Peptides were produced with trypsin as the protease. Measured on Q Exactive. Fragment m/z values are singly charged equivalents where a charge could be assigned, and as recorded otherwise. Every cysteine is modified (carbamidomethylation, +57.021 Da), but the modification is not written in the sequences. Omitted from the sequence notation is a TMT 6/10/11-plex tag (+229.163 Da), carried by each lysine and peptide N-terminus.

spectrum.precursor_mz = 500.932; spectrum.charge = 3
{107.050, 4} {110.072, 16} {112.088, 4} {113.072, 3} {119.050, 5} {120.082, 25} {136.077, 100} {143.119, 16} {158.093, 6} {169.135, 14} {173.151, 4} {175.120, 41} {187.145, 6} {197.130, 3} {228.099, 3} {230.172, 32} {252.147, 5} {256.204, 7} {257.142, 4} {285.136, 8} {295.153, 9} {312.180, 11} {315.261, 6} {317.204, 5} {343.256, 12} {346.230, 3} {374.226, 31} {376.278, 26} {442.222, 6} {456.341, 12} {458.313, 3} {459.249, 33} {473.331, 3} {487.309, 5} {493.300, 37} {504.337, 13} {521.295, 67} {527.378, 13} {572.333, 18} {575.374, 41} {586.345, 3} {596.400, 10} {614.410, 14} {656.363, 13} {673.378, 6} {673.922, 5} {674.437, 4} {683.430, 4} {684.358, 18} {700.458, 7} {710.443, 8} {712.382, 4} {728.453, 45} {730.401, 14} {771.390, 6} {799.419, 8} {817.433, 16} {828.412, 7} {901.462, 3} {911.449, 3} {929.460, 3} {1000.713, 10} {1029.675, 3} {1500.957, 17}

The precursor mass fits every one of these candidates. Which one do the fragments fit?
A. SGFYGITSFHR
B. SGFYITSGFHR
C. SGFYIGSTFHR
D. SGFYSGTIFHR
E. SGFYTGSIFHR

D: SGFYSGTIFHR.

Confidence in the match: 99%
Fragment ions: 175.120 = y1, 312.180 = y2, 459.249 = y3, 572.333 = y4, 673.378 = y5, 730.401 = y6, 817.433 = y7, 317.204 = b1, 374.226 = b2, 521.295 = b3, 684.358 = b4, 771.390 = b5, 828.412 = b6, 929.460 = b7, 158.093 = y1-NH3, 295.153 = y2-NH3, 442.222 = y3-NH3, 799.419 = y7-H2O, 911.449 = b7-H2O, 346.230 = a2, 493.300 = a3, 656.363 = a4, 901.462 = a7, 257.142 = internal FH-CO, 285.136 = internal FH, 110.072 = immonium H, 112.088 = immonium R-NH3, 120.082 = immonium F, 136.077 = immonium Y, 230.172 = cleaved tag